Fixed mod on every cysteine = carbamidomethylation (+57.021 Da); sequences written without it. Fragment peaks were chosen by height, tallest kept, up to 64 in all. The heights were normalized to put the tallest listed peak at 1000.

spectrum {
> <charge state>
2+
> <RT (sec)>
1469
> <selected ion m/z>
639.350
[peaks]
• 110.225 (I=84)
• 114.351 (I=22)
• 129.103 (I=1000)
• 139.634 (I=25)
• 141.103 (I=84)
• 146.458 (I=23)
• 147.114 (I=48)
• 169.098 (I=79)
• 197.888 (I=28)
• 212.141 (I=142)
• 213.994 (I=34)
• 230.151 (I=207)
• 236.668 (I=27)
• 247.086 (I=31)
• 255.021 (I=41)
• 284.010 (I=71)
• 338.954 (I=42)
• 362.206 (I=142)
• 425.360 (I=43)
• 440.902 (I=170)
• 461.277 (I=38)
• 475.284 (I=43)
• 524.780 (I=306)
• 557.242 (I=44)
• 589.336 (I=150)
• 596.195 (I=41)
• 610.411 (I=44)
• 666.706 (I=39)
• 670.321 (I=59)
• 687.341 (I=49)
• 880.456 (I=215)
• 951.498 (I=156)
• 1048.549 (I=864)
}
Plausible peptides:
#1 TKPAYQNLSQK (0.99)
Modifications: none; Protein: Biorientation of chromosomes in cell division protein 1-like 2 (BOD1L2, Q8IYS8)
Explained peaks:
147.114: y1+
362.206: y3+
589.336: y5+
880.456: y7+
951.498: y8+
1048.549: y9+
524.780: y9++
230.151: b2+
129.103: y1-H2O+
212.141: b2-H2O+
141.103: internal-PA-CO
169.098: internal-PA

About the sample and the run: Species of origin: Homo sapiens. The spectra were recorded with HCD fragmentation.